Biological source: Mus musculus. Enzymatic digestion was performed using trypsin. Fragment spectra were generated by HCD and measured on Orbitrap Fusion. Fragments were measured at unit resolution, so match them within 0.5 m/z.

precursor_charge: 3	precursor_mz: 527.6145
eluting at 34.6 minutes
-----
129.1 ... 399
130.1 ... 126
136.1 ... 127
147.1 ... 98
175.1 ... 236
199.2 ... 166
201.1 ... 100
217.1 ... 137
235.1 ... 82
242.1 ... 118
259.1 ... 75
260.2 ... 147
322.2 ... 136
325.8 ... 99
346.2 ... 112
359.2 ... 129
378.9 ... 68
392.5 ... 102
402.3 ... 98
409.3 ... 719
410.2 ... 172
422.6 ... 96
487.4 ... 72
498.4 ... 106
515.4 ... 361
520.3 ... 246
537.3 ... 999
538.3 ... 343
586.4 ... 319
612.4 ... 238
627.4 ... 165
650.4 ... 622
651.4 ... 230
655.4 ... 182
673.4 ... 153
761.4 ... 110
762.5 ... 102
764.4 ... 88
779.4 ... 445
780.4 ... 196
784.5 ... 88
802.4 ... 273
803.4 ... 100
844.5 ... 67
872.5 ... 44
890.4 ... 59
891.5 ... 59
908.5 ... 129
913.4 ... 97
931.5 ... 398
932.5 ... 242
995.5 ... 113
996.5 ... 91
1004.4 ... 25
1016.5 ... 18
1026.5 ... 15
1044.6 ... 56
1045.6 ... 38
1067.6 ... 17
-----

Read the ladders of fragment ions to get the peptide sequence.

The 3+ precursor ion, m/z 527.6145, has neutral mass 1579.822 Da.

y ladder (C-terminus first), start = water + proton (19.018):
y1 175.1: +156.1 = R
y2 322.2: +147.1 = F
y3 409.3: +87.1 = S
y4 537.3: +128.0 = K/Q
y5 650.4: +113.1 = L/I
y6 779.4: +129.0 = E
y7 908.5: +129.1 = E
y8 995.5: +87.0 = S
Mass difference, last y ion to MH+: 585.3 = an unread stretch

b ladder from the N-terminus, baseline proton = 1.007:
b(n) 402.3: +401.3 = an unread stretch
b(n) 515.4: +113.1 = L/I
b(n) 586.4: +71.0 = A
b(n) 673.4: +87.0 = S
b(n) 802.4: +129.0 = E
b(n) 931.5: +129.1 = E
b(n) 1044.6: +113.1 = L/I

What the steps support is <gap 401.3>LASEEL(K/Q)SFR; they leave the rest open. L is written for L/I.

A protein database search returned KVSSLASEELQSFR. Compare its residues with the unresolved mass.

KVSS accounts for the 401.3 gap (calc. 401.227).
Whole peptide: calculated 1579.821 Da, measured 1579.822.

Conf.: 99%
Fragment ions:
* 175.1 = y1
* 322.2 = y2
* 325.8 = y5++
* 402.3 = b4
* 409.3 = y3
* 410.2 = y3 13C
* 487.4 = a5
* 498.4 = y8++
* 515.4 = b5
* 520.3 = y4-NH3
* 537.3 = y4
* 538.3 = y4 13C
* 586.4 = b6
* 650.4 = y5
* 651.4 = y5 13C
* 655.4 = b7-H2O
* 673.4 = b7
* 761.4 = y6-H2O
* 779.4 = y6
* 780.4 = y6 13C
* 784.5 = b8-H2O
* 802.4 = b8
* 803.4 = b8 13C
* 890.4 = y7-H2O
* 908.5 = y7
* 931.5 = b9
* 932.5 = b9 13C
* 995.5 = y8
* 996.5 = y8 13C
* 1044.6 = b10
* 1045.6 = b10 13C